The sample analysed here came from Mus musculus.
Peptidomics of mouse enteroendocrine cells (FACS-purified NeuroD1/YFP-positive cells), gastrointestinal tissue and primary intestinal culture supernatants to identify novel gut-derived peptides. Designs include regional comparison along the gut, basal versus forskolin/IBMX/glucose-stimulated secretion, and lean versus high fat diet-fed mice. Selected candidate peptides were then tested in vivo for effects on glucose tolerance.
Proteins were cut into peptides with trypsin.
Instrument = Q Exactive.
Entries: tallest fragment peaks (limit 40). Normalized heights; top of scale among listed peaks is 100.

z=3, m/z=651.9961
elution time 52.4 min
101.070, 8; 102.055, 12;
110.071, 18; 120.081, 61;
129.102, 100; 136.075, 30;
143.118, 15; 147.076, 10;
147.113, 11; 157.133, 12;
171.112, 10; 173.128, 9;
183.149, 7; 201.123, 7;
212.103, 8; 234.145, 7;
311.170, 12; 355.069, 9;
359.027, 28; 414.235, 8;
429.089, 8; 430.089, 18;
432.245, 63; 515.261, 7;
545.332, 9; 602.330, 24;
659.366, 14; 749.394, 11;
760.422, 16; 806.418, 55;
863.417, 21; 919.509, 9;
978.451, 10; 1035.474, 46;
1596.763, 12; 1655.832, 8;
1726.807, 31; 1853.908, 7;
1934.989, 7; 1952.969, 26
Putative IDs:
#1 KYPNVFGIGDCTNLPTSK, firm, 99%
PTMs: none | Theoretical neutral mass: 1952.9666 Da | Precursor mass error: -0.1 ppm | Share of listed intensity explained: 70% | Bonds covered: 12 of 17 | Organism: Mus musculus | Stretches of unproven order: K1-V5, P15-T16
Peak labels:
129.102 y1-H2O
432.245 y4
120.081 imm F
806.418 b7
1035.474 y10
136.075 imm Y
602.330 b5
863.417 y8
760.422 y7
143.118 int. GI-CO
659.366 y6
311.170 int. PNV
147.113 y1
749.394 b6
978.451 y9
171.112 int. GI
919.509 b8
545.332 y5
414.235 y4-H2O
212.103 int. PN
234.145 y2
515.261 int. PNVFG